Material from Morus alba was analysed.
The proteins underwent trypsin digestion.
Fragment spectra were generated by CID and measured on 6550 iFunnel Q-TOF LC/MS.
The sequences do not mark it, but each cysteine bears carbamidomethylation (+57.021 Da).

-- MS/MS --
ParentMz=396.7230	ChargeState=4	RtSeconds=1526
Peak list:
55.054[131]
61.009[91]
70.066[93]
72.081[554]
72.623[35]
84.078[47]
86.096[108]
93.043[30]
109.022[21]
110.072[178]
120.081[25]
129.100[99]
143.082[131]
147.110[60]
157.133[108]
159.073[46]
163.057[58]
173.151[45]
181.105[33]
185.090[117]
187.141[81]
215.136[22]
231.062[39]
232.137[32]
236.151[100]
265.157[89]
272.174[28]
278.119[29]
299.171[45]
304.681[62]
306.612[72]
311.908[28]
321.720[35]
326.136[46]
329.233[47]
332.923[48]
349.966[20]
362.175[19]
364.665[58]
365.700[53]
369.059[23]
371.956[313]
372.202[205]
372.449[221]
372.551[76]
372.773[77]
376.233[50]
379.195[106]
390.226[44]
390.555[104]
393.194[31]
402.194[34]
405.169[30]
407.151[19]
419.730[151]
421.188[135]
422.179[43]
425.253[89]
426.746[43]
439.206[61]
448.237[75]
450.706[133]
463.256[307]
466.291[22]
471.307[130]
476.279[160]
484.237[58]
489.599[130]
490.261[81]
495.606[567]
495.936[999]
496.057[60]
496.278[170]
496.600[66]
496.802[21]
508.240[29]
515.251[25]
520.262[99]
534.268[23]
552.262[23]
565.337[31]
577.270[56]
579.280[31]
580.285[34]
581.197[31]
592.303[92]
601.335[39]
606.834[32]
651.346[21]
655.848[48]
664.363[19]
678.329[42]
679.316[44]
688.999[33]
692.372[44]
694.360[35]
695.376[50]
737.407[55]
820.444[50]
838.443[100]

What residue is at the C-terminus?
Arginine, written R.

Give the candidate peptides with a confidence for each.
VPDAHIITEHPAKR
P(correct): 0.99

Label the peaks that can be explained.
immonium P at 70.066; immonium V at 72.081; immonium L/I at 86.096; immonium H at 110.072; y4(2+) at 236.151; y5(2+) at 304.681; y13(4+) at 371.956; y7(2+) at 419.730; y12(3+) at 463.256; y4 at 471.307; y8(2+) at 476.279; y13(3+) at 495.606; int. PDAHI at 534.268; y10(2+) at 601.335; y6 at 737.407; y7-18 at 820.444; y7 at 838.443